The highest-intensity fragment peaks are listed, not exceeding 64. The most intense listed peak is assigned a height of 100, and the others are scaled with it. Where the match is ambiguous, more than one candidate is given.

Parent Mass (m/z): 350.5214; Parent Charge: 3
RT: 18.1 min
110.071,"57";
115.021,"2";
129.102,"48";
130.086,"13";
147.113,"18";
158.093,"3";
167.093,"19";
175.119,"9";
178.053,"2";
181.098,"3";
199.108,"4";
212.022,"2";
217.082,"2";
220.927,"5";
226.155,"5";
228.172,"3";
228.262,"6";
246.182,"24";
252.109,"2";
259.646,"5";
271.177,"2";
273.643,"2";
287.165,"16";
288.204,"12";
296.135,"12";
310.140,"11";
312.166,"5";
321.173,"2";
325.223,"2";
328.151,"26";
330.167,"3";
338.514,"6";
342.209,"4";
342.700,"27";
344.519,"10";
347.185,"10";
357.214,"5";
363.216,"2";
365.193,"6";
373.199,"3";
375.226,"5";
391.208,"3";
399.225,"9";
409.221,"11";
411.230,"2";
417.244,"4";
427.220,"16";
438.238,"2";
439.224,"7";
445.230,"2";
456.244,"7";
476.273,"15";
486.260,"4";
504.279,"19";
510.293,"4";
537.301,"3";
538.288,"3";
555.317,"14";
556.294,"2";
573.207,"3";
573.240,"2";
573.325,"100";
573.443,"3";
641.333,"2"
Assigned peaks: 175.119: y1 +R; 288.204: y2 +I; 417.244: y3 +E; 504.279: y4 +S; 641.333: y5 +H; 321.173: y5^2; 296.135: b2 +H[Carbamidomethyl]T; 409.221: b3 +L; 273.643: b4^2 +H; 158.093: y1-NH3; 271.177: y2-NH3; 486.260: y4-H2O; 312.166: y5-H2O^2; 391.208: b3-H2O; 167.093: a1; 344.519: precursor-H2O^3; 330.167: int(SEI); 110.071: immonium H
Putative IDs:
- H[Carbamidomethyl]TLHSEIR - 50%
- [Carbamidomethyl]-HTLHSEIR - 20%
Localization is not certain.

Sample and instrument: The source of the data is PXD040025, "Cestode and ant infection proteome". The sample derives from Temnothorax nylanderi. Proteins were digested with trypsin. How were the spectra acquired? On Q Exactive HF, using HCD.